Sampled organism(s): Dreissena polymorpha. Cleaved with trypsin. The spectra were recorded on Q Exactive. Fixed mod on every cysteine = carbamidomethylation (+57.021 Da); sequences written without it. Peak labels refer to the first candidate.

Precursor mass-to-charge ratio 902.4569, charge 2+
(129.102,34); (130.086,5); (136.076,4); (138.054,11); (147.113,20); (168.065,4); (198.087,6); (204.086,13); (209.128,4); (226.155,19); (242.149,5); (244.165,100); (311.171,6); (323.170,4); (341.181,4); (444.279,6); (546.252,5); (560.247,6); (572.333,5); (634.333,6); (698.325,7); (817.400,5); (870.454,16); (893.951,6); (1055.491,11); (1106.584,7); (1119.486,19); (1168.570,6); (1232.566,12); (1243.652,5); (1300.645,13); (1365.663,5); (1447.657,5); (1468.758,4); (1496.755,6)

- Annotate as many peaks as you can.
  147.113 -> y1, 244.165 -> y2, 444.279 -> y4, 572.333 -> y5, 1106.584 -> y10, 1243.652 -> y11, 1300.645 -> y12, 817.400 -> y15++, 698.325 -> b7, 1119.486 -> b11, 560.247 -> b11++, 1232.566 -> b12, 1447.657 -> b14, 129.102 -> y1-H2O, 130.086 -> y1-NH3, 226.155 -> y2-H2O, 341.181 -> b4-CH4SO, 634.333 -> b7-CH4SO, 1055.491 -> b11-CH4SO, 1168.570 -> b12-CH4SO, 870.454 -> prec-CH4SO++, 893.951 -> prec-NH3++, 242.149 -> int. IQ, 136.076 -> imm. Y

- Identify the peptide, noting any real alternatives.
  LGSM(+15.99)VGHNSGYIQSLPK
Estimated probability: 0.99